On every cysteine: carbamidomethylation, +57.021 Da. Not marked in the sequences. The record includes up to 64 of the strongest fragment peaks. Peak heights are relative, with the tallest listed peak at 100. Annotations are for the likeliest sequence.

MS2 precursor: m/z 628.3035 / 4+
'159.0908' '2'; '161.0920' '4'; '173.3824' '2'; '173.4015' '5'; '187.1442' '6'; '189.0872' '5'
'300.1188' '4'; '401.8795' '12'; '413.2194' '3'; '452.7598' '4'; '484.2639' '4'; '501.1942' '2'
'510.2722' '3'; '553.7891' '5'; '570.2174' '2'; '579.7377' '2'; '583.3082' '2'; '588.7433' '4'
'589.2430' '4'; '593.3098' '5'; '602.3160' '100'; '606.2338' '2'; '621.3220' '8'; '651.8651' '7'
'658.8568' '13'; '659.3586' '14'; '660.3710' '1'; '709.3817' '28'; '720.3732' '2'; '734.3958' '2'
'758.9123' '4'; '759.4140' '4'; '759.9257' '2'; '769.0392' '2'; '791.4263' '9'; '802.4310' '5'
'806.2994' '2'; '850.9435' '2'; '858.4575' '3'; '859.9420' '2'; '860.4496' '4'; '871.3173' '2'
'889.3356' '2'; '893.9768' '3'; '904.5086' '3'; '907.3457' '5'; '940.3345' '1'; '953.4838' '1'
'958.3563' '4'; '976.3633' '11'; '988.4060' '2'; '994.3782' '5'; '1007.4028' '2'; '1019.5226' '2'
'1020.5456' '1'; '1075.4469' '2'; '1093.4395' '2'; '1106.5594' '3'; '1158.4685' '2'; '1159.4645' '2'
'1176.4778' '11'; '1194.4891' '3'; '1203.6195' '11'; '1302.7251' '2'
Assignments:
413.2194 → y3+ +HTR
484.2639 → y4+ +A
621.3220 → y5+ +H
734.3958 → y6+ +L
791.4263 → y7+ +G
904.5086 → y8+ +L
452.7598 → y8++
510.2722 → y9++ +N[Deamidated]
1106.5594 → y10+ +S
553.7891 → y10++
1203.6195 → y11+ +P
602.3160 → y11++
401.8795 → y11+++
658.8568 → y12++ +L
709.3817 → y13++ +T
758.9123 → y14++ +V
802.4310 → y15++ +S
859.9420 → y16++ +D
189.0872 → b2+ +ST
606.2338 → b7+
907.3457 → b9+ +WD
994.3782 → b10+ +S
1093.4395 → b11+ +V
1194.4891 → b12+ +T
593.3098 → y11-H2O++
850.9435 → y16-H2O++
501.1942 → b6-H2O+
889.3356 → b9-H2O+
976.3633 → b10-H2O+
1176.4778 → b12-H2O+
161.0920 → a2+
300.1188 → int PSN[Deamidated]
583.3082 → int PSN[Deamidated]LGL
159.0908 → immonium W
659.3586 → y12++ M+1
759.4140 → y14++ M+1
860.4496 → y16++ M+1
Suggested sequence: STN[Deamidated]GGTSWDSVTLPSN[Deamidated]LGLHAHTR
Confidence in the match: good
Modified residues: deamidation on N3 and deamidation on N16
Formula: C106H164N32O39
Mass error: +0.6 ppm
Bonds covered: 16 of 23
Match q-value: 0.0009
Protein match: Ycf48-like protein (hcf1361, A0A0D8FWB3)
Organism: Ferrimicrobium acidiphilum
Order not shown by the fragments: S1-T2, N3-S7, H22-R24

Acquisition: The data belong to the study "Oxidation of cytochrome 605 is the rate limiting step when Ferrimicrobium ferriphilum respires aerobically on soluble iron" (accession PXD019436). The sample analysed here came from Ferrimicrobium acidiphilum DSM 19497. Conditions of this sample: run type: fraction series; strain: DSM 19497; material: cells; fraction: basic reverse phase fraction 11. The proteins were cleaved with trypsin. The measurements used Orbitrap Fusion as the mass spectrometer and HCD for fragmentation.